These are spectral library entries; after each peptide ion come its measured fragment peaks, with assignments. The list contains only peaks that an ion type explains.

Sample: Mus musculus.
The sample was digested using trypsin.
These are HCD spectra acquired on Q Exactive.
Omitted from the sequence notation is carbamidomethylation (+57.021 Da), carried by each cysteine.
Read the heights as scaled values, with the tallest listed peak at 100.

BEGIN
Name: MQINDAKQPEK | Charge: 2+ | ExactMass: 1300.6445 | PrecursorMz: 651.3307
M/Z | intensity | assignment
101.072 | 9 | immonium Q
104.054 | 63 | immonium M
129.102 | 41 | y1-H2O
130.087 | 15 | y1-NH3
147.113 | 33 | y1
199.108 | 11 | int. PE-CO
227.105 | 13 | int. PE
243.081 | 23 | b2-NH3
260.106 | 100 | b2
373.209 | 37 | y3
465.243 | 9 | y8++
483.256 | 12 | y4-H2O
484.241 | 11 | y4-NH3
521.782 | 19 | y9++
577.298 | 21 | y10-NH3++
585.804 | 8 | y10++
629.361 | 10 | y5
815.426 | 12 | y7
912.437 | 9 | b8-NH3
929.464 | 45 | b8
1042.556 | 36 | y9
END
Posterior probability: 0.99

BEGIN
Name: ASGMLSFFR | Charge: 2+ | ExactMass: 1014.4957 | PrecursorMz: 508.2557
M/Z | intensity | assignment
86.097 | 100 | immonium L/I
104.053 | 39 | immonium M
120.081 | 34 | immonium F
131.081 | 43 | a2
141.066 | 9 | b2-H2O
159.076 | 38 | b2
161.074 | 8 | int. GM-CO
175.119 | 30 | y1
189.069 | 10 | int. GM
198.087 | 52 | b3-H2O
216.098 | 23 | b3
235.107 | 11 | int. SF
276.101 | 13 | int. SGM
305.161 | 9 | y2-NH3
319.143 | 9 | a4
322.187 | 12 | y2
347.136 | 11 | b4
469.255 | 14 | y3
556.286 | 98 | y4
651.354 | 6 | y5-H2O
669.371 | 82 | y5
800.407 | 14 | y6
857.432 | 44 | y7
944.456 | 8 | y8
END
Posterior probability: 0.99

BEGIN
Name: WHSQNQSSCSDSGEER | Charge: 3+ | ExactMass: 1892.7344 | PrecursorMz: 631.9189
M/Z | intensity | assignment
133.043 | 20 | immonium C(cam)
159.092 | 15 | immonium W
175.119 | 20 | y1
248.070 | 11 | int. SC
304.162 | 28 | y2
318.631 | 15 | b5-NH3++
324.146 | 37 | b2
327.143 | 28 | b5++
382.662 | 13 | b6-NH3++
391.173 | 17 | b6++
411.178 | 10 | b3
425.683 | 13 | b7-H2O++
434.690 | 10 | b7++
470.177 | 14 | y8++
490.227 | 34 | y4
539.237 | 14 | b4
577.259 | 89 | y5
653.281 | 21 | b5
692.285 | 59 | y6
779.317 | 100 | y7
781.339 | 28 | b6
850.361 | 9 | b7-H2O
868.377 | 13 | b7
937.389 | 12 | b8-H2O
939.347 | 77 | y8
955.410 | 9 | b8
1026.379 | 59 | y9
1113.411 | 36 | y10
END
Posterior probability: 0.98

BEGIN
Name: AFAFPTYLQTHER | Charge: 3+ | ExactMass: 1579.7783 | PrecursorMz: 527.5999
M/Z | intensity | assignment
120.081 | 90 | immonium F
136.076 | 10 | immonium Y
171.113 | 15 | int. PT-CO
175.119 | 11 | y1
181.097 | 8 | int. PT-H2O
191.118 | 100 | a2
199.108 | 17 | int. PT
217.134 | 5 | int. FP-CO
219.113 | 72 | b2
245.129 | 6 | int. FP
290.150 | 30 | b3
304.161 | 5 | y2
344.160 | 7 | int. PTY-H2O
362.171 | 8 | int. PTY
392.207 | 3 | y6++
441.219 | 9 | y3
473.741 | 9 | y7++
475.255 | 4 | int. PTYL
524.265 | 11 | y8++
542.268 | 20 | y4
563.787 | 7 | y9-H2O++
572.791 | 78 | y9++
646.324 | 12 | y10++
653.306 | 4 | y5-NH3
670.325 | 28 | y5
783.409 | 28 | y6
946.474 | 33 | y7
1047.521 | 26 | y8
1144.574 | 20 | y9
END
Posterior probability: 0.99